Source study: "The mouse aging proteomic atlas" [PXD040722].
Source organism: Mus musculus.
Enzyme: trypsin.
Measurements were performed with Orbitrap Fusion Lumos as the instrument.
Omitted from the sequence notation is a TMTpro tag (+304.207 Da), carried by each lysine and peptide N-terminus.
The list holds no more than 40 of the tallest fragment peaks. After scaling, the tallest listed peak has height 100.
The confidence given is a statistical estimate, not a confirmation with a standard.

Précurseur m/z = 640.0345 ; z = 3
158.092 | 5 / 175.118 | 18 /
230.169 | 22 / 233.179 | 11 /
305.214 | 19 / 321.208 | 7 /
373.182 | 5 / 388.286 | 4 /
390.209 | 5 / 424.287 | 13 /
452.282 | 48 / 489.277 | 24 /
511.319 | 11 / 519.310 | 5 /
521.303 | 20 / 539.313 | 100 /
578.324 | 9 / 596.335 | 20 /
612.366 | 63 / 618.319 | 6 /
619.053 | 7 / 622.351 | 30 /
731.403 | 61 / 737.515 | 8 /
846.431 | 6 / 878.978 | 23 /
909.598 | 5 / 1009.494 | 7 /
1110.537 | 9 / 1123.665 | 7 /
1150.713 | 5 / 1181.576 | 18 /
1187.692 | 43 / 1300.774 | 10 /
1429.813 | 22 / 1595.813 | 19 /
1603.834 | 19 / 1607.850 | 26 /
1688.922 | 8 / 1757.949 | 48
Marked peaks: 175.12: y1 +R, 390.21: y3 +NT, 489.28: y4 +V, 618.32: y5 +E, 731.40: y6 +I, 846.43: y7 +D, 1009.49: y8 +Y, 1110.54: y9 +T, 1181.58: y10 +A, 737.52: b1 +K, 909.60: b3 +AT, 1187.69: b5 +YD, 1300.77: b6 +I, 1429.81: b7 +E, 158.09: y1-NH3, 373.18: y3-NH3, 305.21: cleaved tag
Proposed sequence: KATYDIEVNTR
Confidence: 0.99
Elemental formula: C72[13C]14H142N18[15N]4O26; Share of listed intensity explained: 34%; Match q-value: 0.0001; Residues whose order the peaks leave open: N9-T10